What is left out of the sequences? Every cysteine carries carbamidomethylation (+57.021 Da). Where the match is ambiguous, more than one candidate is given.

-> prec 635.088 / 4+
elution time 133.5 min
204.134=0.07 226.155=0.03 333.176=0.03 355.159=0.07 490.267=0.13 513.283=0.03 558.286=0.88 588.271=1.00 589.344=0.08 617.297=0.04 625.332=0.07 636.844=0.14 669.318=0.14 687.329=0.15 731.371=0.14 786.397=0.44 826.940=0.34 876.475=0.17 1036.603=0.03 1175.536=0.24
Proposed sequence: KPKPQASLWKPEDFVVEPQEGK 90%
Modified residues: none
Chemical formula: C117H181N29O34
Share of listed intensity explained: 55%
Backbone bonds with an ion: 7 of 21
Protein match: ATP-dependent RNA helicase RhlB (rhlB, A0AAP9SRB3)
Organism: Pseudomonas putida
What each peak is: 204.134: y2, 226.155: b2, 333.176: y3, 355.159: int EPQ, 558.286: y5, 669.318: y6-H2O, 687.329: y6, 786.397: y7, 826.940: b14++, 876.475: b15++

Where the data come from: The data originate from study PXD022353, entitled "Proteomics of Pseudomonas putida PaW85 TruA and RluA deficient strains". The material is from Pseudomonas putida KT2440. Conditions of this sample: strain: PaW85 (KT2440 isogenic); material: whole cells; genotype: rluA deletion; medium: M9 glucose + casamino acids; time: mid-log phase. The protease used was trypsin. Instrument used: LTQ Orbitrap XL.